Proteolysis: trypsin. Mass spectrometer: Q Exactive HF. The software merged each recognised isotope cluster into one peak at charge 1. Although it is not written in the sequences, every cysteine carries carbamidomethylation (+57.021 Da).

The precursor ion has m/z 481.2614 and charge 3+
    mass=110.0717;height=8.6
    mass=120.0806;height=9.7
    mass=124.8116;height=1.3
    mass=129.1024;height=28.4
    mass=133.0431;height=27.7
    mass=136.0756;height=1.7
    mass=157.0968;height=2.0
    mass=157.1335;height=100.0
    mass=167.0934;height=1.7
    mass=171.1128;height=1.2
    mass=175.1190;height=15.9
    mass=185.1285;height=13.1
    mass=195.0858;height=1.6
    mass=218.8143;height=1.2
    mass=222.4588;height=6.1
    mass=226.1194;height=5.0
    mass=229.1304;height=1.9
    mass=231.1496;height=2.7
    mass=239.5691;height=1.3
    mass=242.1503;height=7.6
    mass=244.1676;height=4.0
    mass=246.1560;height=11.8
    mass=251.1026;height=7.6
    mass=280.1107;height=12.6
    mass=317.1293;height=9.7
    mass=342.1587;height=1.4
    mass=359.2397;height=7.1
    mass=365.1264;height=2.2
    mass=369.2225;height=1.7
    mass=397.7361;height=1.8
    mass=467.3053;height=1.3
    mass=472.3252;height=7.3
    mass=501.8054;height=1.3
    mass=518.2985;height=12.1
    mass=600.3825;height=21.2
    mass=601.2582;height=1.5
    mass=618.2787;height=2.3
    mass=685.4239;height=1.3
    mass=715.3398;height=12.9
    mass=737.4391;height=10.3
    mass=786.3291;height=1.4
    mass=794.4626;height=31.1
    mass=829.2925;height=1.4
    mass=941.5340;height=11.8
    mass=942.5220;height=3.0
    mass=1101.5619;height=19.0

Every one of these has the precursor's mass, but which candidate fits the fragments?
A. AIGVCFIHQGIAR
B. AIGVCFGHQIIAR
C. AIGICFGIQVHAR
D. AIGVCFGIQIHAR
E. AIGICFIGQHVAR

Option B: AIGVCFGHQIIAR. Number of matched b and y ions: 9 for A, 13 for B, 4 for C, 10 for D and 4 for E.

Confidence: 99%
Fragment matches: 110.0717 (H immonium), 120.0806 (F immonium), 129.1024 (int GV-CO), 133.0431 (C(cam) immonium), 157.0968 (int GV), 157.1335 (a_2), 167.0934 (int GH-CO), 171.1128 (int IG), 175.1190 (y_1), 185.1285 (b_2), 195.0858 (int GH), 229.1304 (y_2-NH3), 242.1503 (b_3), 246.1560 (y_2), 317.1293 (int GVC), 342.1587 (int FGH), 359.2397 (y_3), 365.1264 (int CFG), 369.2225 (y_6(2+)), 397.7361 (y_7(2+)), 472.3252 (y_4), 600.3825 (y_5), 737.4391 (y_6), 794.4626 (y_7), 941.5340 (y_8), 1101.5619 (y_9)